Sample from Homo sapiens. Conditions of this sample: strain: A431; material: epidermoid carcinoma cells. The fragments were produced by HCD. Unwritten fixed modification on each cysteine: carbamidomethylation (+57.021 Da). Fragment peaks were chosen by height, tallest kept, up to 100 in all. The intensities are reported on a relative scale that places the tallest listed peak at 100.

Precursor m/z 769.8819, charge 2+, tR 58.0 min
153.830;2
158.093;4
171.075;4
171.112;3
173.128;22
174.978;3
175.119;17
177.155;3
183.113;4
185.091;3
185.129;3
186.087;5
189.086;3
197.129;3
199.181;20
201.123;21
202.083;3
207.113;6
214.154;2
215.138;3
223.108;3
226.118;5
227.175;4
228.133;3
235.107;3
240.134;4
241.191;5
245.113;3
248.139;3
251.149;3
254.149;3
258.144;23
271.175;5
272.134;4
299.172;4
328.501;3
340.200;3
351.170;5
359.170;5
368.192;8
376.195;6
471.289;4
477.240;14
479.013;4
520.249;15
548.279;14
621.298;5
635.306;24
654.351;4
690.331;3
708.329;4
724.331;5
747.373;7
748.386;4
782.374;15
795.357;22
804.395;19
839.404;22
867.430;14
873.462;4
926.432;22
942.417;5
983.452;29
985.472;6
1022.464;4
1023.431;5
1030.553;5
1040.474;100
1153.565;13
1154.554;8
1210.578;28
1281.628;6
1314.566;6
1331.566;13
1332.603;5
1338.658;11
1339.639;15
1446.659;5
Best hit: SLGAGLGGSGFSATSNR (0.99)
PTMs: none
Monoisotopic mass: 1537.7485 Da
Precursor mass error: +0.5 ppm
Protein: Keratin, type II cytoskeletal 75 (KRT75, O95678)
Protein's organism: Homo sapiens
Precursor neutral mass: 1537.749 Da
Interpreted peaks:
y1-NH3: 158.093
internal-TS-H2O: 171.075
internal-LG: 171.112
a2: 173.128
y1: 175.119
b2-H2O: 183.113
internal-GAG: 186.087
internal-TS: 189.086
b2: 201.123
internal-SN: 202.083
internal-FS-CO: 207.113
internal-GLG: 228.133
internal-FS: 235.107
b3-H2O: 240.134
b3: 258.144
y2-NH3: 272.134
internal-LGAG: 299.172
y3-NH3: 359.170
b5-H2O: 368.192
y3: 376.195
y4: 477.240
y5: 548.279
y6: 635.306
y7: 782.374
y8: 839.404
y9: 926.432
y10: 983.452
y11-H2O: 1022.464
y11-NH3: 1023.431
y11: 1040.474
y12: 1153.565
y13: 1210.578
y14: 1281.628
y15: 1338.658